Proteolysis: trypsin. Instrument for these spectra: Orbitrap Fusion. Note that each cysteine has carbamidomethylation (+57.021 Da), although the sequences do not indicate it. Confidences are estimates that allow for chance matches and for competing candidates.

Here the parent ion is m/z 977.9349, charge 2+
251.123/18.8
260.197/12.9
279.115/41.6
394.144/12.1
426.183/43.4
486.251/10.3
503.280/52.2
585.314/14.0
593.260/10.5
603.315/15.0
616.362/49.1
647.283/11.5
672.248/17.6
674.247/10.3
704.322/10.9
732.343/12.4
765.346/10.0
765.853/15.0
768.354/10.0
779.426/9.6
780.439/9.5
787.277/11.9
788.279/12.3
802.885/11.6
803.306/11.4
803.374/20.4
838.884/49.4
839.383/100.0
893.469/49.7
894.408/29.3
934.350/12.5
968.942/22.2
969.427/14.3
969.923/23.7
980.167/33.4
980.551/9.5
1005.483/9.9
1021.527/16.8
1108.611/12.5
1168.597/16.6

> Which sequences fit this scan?
FMFMDDFQNYINELK (very strong, 99%)

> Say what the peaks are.
y2 +LK at 260.197, y4 +NE at 503.280, y5 +I at 616.362, y6 +Y at 779.426, y7 +N at 893.469, y8 +Q at 1021.527, y9 +F at 1168.597, y12 2+ +MDD at 765.346, y13 2+ +F at 838.884, b2 +FM at 279.115, b3 +F at 426.183, b5 +MD at 672.248, b6 +D at 787.277, b7 +F at 934.350, y4-NH3 at 486.251, a2 at 251.123, prec-NH3 2+ at 969.427, int(FMD) at 394.144, y12 2+ isotope at 765.853, prec-NH3 2+ isotope at 969.923

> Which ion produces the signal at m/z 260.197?
That peak, m/z 260.197, is y2: the last 2 residues (LK), charge 1+.

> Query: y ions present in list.
y2, y4, y5, y6, y7, y8, y9, y12 and y13.

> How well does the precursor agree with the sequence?
Error in ppm: -4.5 (calculated m/z 977.9393).